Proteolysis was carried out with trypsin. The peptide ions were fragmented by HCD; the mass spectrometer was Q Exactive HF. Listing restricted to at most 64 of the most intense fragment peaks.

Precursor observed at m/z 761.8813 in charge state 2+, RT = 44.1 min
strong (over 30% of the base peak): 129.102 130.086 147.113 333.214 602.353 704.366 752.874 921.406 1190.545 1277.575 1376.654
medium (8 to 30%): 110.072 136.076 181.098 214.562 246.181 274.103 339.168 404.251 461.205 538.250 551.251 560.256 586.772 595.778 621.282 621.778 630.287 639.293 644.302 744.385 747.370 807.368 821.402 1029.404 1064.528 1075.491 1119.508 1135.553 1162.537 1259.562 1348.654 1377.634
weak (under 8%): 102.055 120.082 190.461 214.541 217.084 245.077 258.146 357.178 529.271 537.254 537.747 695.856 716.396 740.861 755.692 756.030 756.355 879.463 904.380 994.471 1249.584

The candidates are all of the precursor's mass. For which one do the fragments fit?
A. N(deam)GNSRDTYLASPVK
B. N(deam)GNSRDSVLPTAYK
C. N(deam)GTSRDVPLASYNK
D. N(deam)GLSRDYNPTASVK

Choice D (N(deam)GLSRDYNPTASVK). Matched b and y ions per candidate: 6 for A, 3 for B, 4 for C and 20 for D.

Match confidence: 99%
Fragment annotation:
129.10  y1-H2O
130.09  y1-NH3
136.08  imm(Y)
147.11  y1
246.18  y2
258.15  a3
333.21  y3
357.18  internal-PTAS
404.25  y4
461.21  b8++
529.27  b5
551.25  b10-H2O++
560.26  b10++
586.77  b11-H2O++
595.78  b11++
602.35  y6
630.29  b12-H2O++
639.29  b12++
644.30  b6
695.86  y13-NH3++
704.37  y13++
716.40  y7
752.87  parent-H2O++
807.37  b7
879.46  y8
904.38  b8-NH3
921.41  b8
1119.51  b10
1190.55  b11
1249.58  a12
1259.56  b12-H2O
1277.58  b12
1348.65  a13
1376.65  b13